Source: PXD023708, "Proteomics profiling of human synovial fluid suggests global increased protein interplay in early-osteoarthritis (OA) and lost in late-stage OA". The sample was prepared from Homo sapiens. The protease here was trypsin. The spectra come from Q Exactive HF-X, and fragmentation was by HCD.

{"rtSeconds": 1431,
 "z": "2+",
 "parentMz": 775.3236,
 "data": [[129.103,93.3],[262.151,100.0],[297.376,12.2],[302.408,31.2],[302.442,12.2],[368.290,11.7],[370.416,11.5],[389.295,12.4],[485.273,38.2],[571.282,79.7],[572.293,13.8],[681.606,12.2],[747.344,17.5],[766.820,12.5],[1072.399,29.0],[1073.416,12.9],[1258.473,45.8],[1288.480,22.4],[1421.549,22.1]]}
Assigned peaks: y_2+ at 262.151 | y_5+ at 571.282 | y_9+ at 1072.399 | y_10+ at 1258.473 | b_10+ at 1288.480 | y_11+ at 1421.549
Top candidate: KYWN(-17.03)DC(+57.02)EPPDSR - 0.40; alternatively something else - 0.60